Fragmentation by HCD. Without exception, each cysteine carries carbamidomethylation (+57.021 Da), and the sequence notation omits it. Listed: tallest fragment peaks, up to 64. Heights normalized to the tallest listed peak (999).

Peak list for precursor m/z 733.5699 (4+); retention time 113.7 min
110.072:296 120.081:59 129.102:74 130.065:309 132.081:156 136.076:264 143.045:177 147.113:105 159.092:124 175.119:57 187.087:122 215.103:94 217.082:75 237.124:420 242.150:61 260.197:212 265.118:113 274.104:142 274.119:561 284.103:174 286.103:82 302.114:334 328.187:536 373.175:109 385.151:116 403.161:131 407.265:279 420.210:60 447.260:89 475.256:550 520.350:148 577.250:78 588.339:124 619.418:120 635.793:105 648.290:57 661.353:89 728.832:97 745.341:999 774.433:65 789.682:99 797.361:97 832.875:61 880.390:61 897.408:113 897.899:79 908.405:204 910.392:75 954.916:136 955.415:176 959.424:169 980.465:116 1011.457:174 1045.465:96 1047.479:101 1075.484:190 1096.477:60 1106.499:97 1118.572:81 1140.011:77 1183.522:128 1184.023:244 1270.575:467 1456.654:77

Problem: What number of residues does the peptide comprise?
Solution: A total of 25 residues.

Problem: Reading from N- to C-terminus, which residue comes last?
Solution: Arginine, i.e. R.

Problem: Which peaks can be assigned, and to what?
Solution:
mz,ion
110.072,imm(H)
136.076,imm(Y)
159.092,imm(W)
175.119,y1
217.082,SE internal
237.124,TY-CO internal
242.150,GAL internal
265.118,TY internal
274.104,SEG internal
274.119,a2
284.103,b2-H2O
302.114,b2
373.175,y7²⁺
385.151,b3-H2O
403.161,b3
577.250,y5
635.793,y11²⁺
648.290,y6
728.832,y12²⁺
745.341,y7
797.361,y13²⁺
832.875,y14²⁺
897.408,y15²⁺
908.405,y8
954.916,y16²⁺
955.415,y16²⁺ M+1
1011.457,y17²⁺
1045.465,y9
1075.484,y19²⁺
1140.011,y20²⁺
1183.522,y21²⁺
1184.023,y21²⁺ M+1
1270.575,y11
1456.654,y12

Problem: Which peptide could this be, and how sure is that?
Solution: DWTYSEGALDEAHWPQHYPACGGQR
ID confidence: 0.99
Close rivals: none in contention

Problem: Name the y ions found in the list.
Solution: y1, y5, y6, y7, y8, y9, y11, y12, y13, y14, y15, y16, y17, y19, y20 and y21.

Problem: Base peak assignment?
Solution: The identity of the m/z 745.341 peak is y7: the last 7 residues (PACGGQR), charge 1+.